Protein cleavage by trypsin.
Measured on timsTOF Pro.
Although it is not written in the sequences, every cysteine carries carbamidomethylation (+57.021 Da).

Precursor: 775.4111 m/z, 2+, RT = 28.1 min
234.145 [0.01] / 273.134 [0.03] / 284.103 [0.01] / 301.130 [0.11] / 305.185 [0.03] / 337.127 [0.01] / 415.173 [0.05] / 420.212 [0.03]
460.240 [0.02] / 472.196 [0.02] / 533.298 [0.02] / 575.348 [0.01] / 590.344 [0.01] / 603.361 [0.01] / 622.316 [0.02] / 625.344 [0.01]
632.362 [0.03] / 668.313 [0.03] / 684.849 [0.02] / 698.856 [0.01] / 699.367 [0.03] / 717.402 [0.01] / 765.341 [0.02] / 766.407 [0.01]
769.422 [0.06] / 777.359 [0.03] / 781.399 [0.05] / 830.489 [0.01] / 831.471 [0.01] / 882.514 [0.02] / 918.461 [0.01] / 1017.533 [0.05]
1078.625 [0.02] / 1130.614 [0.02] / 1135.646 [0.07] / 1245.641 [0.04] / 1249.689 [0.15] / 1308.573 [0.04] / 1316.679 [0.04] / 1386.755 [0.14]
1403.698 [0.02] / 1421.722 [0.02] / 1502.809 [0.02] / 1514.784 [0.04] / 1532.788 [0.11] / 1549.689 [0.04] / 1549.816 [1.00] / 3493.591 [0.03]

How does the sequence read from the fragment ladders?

A neutral mass of 1548.808 Da follows from the precursor at m/z 775.4111 with charge 2+.

y ions read from the C-terminal end; the starting point is water plus a proton (19.018):
y2 234.145: +215.127 = a gap that may be K + S (this step gives no order)
y3 305.185: +71.040 = A
y4 420.212: +115.027 = D
y5 533.298: +113.086 = L/I
y6 632.362: +99.064 = V
y7 769.422: +137.060 = H
y8 882.514: +113.092 = L/I
y10 1078.625: +196.111 = a gap that may be P + V (this step gives no order)
y11 1135.646: +57.021 = G
y12 1249.689: +114.043 = N
y13 1386.755: +137.066 = H
From: last y ion; to: whole peptide (MH+); difference: 163.06 = Y

Start at 1.007 (a proton) and follow the b series from the N-terminus:
b2 301.130: +300.123 = a gap that may be H + Y, or N + W (this step gives no order)
b3 415.173: +114.043 = N
b4 472.196: +57.023 = G
b6 668.313: +196.117 = a gap that may be P + V (this step gives no order)
b7 781.399: +113.086 = L/I
b8 918.461: +137.062 = H
b9 1017.533: +99.072 = V
b10 1130.614: +113.081 = L/I
b11 1245.641: +115.027 = D
b12 1316.679: +71.038 = A
b13 1403.698: +87.019 = S
From the last b ion to the whole peptide (MH+ - H2O): 128.11 = K

From these steps alone: YHNG(196.117 Da)LHVLDASK. Each L may be isoleucine.

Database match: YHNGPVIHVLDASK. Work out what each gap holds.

196.117 = PV (calculated 196.121)
Calculated mass 1548.805 Da; observed 1548.808 Da.

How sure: 99%
Fragment ions: 234.145 y2, 273.134 a2, 301.130 b2, 305.185 y3, 415.173 b3, 420.212 y4, 472.196 b4, 533.298 y5, 625.344 y12++, 632.362 y6, 668.313 b6, 766.407 precursor-H2O++, 769.422 y7, 781.399 b7, 882.514 y8, 918.461 b8, 1017.533 b9, 1078.625 y10, 1130.614 b10, 1135.646 y11, 1245.641 b11, 1249.689 y12, 1316.679 b12, 1386.755 y13, 1403.698 b13, 1549.816 precursor